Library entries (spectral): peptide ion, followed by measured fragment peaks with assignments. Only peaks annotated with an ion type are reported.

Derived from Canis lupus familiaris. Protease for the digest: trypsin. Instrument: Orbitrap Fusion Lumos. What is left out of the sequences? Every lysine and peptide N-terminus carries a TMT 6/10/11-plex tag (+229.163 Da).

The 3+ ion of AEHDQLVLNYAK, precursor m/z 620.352
m/z=101.071 height=2 id=immonium Q / m/z=110.071 height=2 id=immonium H /
m/z=136.076 height=1 id=immonium Y / m/z=228.134 height=2 id=internal LN /
m/z=230.170 height=15 id=tag ion / m/z=244.093 height=2 id=internal DQ /
m/z=301.208 height=1 id=b1 / m/z=376.276 height=21 id=y1 /
m/z=402.256 height=1 id=a2 / m/z=429.303 height=2 id=y2-H2O /
m/z=430.250 height=7 id=b2 / m/z=447.313 height=22 id=y2 /
m/z=539.314 height=1 id=a3 / m/z=567.309 height=13 id=b3 /
m/z=610.376 height=14 id=y3 / m/z=682.336 height=42 id=b4 /
m/z=707.394 height=3 id=y4-NH3 / m/z=724.419 height=21 id=y4 /
m/z=782.401 height=22 id=a5 / m/z=792.385 height=4 id=b5-H2O /
m/z=810.395 height=100 id=b5 / m/z=820.478 height=3 id=y5-NH3 /
m/z=837.504 height=18 id=y5 / m/z=895.484 height=14 id=a6 /
m/z=905.469 height=1 id=b6-H2O / m/z=923.479 height=34 id=b6 /
m/z=936.571 height=4 id=y6 / m/z=1022.547 height=6 id=b7
Confidence: very high